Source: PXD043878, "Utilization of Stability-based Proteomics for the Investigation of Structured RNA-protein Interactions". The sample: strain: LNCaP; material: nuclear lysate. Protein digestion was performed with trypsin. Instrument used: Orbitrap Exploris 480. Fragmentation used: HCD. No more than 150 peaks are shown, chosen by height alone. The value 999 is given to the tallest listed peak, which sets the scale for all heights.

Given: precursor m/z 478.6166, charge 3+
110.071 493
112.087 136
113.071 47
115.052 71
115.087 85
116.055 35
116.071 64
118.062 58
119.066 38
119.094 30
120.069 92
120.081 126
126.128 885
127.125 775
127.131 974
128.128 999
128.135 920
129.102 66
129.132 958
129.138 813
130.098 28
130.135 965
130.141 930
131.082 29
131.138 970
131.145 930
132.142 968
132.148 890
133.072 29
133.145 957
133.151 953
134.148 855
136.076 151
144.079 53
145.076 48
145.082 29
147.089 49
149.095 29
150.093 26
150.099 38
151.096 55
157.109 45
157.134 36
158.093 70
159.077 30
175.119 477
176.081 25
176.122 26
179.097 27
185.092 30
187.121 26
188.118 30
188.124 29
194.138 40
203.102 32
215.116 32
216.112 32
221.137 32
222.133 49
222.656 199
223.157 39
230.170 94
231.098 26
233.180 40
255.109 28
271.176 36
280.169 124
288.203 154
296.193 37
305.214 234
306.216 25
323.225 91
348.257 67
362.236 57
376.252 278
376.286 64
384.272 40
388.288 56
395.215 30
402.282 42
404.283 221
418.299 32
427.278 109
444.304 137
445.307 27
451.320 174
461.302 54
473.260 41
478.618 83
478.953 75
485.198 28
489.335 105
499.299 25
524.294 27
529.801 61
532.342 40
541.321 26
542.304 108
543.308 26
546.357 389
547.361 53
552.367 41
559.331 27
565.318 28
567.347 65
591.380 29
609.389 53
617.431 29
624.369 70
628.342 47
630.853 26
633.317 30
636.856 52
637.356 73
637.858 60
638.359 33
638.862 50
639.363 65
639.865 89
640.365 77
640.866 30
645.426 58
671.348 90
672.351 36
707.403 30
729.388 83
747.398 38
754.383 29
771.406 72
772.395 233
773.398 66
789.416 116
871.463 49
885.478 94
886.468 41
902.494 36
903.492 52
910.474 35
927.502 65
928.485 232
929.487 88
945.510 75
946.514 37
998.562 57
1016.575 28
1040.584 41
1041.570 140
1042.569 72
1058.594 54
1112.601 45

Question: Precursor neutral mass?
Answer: 1432.828 Da; that is (m/z − 1.00728) times 3.

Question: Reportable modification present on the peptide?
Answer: Yes. Modification entry: a TMTpro tag on the N-terminus.

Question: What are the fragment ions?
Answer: 112.087 imm. R-NH3; 126.128 reporter; 127.125 reporter; 127.131 reporter; 128.128 reporter; 128.135 reporter; 129.132 reporter; 129.138 reporter; 130.135 reporter; 130.141 reporter; 131.138 reporter; 131.145 reporter; 132.142 reporter; 132.148 reporter; 133.145 reporter; 133.151 reporter; 134.148 reporter; 157.109 y(1)-H2O; 158.093 y(1)-NH3; 175.119 y(1); 176.122 y(1) M+1; 203.102 internal TE-CO; 222.656 y(3)++; 223.157 y(3)++ M+1; 231.098 internal TE; 271.176 y(2)-NH3; 280.169 y(4)++; 288.203 y(2); 305.214 intact tag; 306.216 intact tag M+1; 348.257 a(1); 376.252 b(1); 395.215 y(6)++; 427.278 y(3)-NH3; 444.304 y(3); 445.307 y(3) M+1; 473.260 y(8)++; 478.618 p+++; 478.953 p+++ M+1; 489.335 b(2); 529.801 y(9)++; 541.321 y(4)-H2O; 542.304 y(4)-NH3; 543.308 y(4)-NH3 M+1; 546.357 b(3); 547.361 b(3) M+1; 559.331 y(4); 565.318 b(8)-NH3++; 617.431 a(4); 645.426 b(4); 671.348 y(5)-NH3; 672.351 y(5)-NH3 M+1; 771.406 y(6)-H2O; 772.395 y(6)-NH3; 773.398 y(6)-NH3 M+1; 789.416 y(6); 871.463 y(7)-NH3; 927.502 y(8)-H2O; 928.485 y(8)-NH3; 929.487 y(8)-NH3 M+1; 945.510 y(8); 946.514 y(8) M+1; 1040.584 y(9)-H2O; 1041.570 y(9)-NH3; 1042.569 y(9)-NH3 M+1; 1058.594 y(9)

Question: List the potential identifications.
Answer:
- (+304.21)-ALGVTEDRLR | secure

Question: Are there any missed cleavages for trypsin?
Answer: Yes, 1; the enzyme did not cut after R8.

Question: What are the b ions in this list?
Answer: b1, b2, b3 and b4.

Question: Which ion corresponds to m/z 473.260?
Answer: That's y(8)++ at m/z 473.260, in other words the last 8 residues (GVTEDRLR), charge 2+.